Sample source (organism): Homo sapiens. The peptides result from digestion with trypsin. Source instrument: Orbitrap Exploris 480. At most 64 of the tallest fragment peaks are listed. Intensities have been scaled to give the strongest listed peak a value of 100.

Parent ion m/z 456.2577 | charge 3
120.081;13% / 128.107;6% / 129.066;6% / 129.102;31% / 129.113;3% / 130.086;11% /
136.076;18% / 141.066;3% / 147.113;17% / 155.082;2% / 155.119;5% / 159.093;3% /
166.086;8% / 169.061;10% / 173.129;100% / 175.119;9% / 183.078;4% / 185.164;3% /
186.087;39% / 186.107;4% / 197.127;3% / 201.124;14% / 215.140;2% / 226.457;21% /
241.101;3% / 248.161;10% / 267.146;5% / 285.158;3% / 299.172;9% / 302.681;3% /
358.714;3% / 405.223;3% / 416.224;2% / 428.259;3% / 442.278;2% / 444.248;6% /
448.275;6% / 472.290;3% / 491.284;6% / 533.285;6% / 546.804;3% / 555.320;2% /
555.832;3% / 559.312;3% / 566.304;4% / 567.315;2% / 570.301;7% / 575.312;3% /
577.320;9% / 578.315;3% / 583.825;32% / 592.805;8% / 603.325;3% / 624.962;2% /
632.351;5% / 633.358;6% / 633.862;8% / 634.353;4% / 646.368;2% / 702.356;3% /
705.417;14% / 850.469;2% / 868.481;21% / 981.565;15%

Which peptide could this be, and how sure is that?
1. TVGQLYKESLTK	0.99

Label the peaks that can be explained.
129.102 y1-H2O | 130.086 y1-NH3 | 136.076 imm. Y | 147.113 y1 | 173.129 a2 | 186.087 int. GQ | 197.127 int. LT-H2O | 201.124 b2 | 215.140 int. LT | 248.161 y2 | 285.158 int. VGQ | 299.172 int. GQL | 448.275 y4 | 491.284 y8^2+ | 546.804 y9-NH3^2+ | 555.320 y9^2+ | 559.312 y5-H2O | 575.312 y10-NH3^2+ | 577.320 y5 | 583.825 y10^2+ | 633.358 y11^2+ | 633.862 y11^2+ isotope | 705.417 y6 | 850.469 y7-H2O | 868.481 y7 | 981.565 y8